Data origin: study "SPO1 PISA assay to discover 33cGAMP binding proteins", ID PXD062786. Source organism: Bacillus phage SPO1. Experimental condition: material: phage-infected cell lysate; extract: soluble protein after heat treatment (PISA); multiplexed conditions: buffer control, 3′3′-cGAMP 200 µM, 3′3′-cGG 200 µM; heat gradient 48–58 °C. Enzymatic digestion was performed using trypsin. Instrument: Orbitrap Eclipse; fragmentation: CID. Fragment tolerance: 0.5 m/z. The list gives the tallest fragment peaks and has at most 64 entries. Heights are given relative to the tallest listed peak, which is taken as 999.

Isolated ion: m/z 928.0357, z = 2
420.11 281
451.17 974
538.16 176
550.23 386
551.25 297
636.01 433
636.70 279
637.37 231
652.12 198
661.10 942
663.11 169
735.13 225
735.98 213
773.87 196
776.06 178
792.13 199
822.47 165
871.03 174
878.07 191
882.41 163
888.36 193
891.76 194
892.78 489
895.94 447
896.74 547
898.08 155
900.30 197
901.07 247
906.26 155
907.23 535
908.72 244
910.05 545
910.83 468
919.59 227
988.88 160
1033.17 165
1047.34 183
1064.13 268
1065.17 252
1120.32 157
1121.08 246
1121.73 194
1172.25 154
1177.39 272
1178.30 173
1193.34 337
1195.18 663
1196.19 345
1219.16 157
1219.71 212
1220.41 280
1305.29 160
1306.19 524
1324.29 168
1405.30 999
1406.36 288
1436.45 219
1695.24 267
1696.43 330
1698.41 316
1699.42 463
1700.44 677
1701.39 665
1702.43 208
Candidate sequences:
* [TMTpro]-DTDVSIEQIVK[TMTpro], probability 90%
PTMs: a TMTpro tag on the N-terminus and a TMTpro tag on K11 | Formula: C69[13C]14H141N15[15N]4O27 | Calculated mass: 1854.0595 Da | Bond coverage: 5 of 10 | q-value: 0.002 | Neutral mass: 1854.057 Da | Residues the ladder does not order: T2-D3, S5-I9
Identified fragments: 420.11 b1 | 451.17 y1 | 550.23 y2 | 735.13 b4 | 1219.71 y8